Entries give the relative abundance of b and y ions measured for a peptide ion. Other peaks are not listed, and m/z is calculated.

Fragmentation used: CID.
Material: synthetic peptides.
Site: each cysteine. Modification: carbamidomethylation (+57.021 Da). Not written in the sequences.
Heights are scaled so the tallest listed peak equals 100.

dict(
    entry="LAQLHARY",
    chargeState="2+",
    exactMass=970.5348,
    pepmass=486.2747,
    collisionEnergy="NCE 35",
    mz=[858.458,790.468,787.421,659.362,634.367,563.330,546.278,429.733,426.271,409.219,395.738,394.214,338.182,330.185,313.187,273.643,185.128,182.081],
    y=[4,5,28,60,13,20,100,67,14,51,70,46,18,2,45,4,12,5],
    ion=["y7","b7","y6","y5","b6","b5","y4","y7(2+)","b4","y3","b7(2+)","y6(2+)","y2","y5(2+)","b3","y4(2+)","b2","y1"]
)

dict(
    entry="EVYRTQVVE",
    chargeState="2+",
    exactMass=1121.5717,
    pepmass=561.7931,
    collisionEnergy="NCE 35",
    mz=[993.536,975.526,894.468,876.457,777.389,731.405,649.330,575.304,548.283,497.272,488.267,474.256,447.738,438.732,392.182,389.198,346.197,247.129,229.118],
    y=[2,44,14,53,11,4,3,4,7,8,100,16,2,25,4,3,10,45,5],
    ion=["y8","b8","y7","b7","b6","y6","b5","y5","b4","y8(2+)","b8(2+)","y4","y7(2+)","b7(2+)","b3","b6(2+)","y3","y2","b2"]
)

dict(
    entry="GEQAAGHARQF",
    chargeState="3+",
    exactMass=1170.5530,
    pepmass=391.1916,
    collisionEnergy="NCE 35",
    mz=[521.283,503.744,493.252,457.204,429.222,358.185,329.675,315.130,187.071],
    y=[3,1,100,1,34,7,21,6,26],
    ion=["y4","b10(2+)","y9(2+)","b5","y8(2+)","y6(2+)","y5(2+)","b3","b2"]
)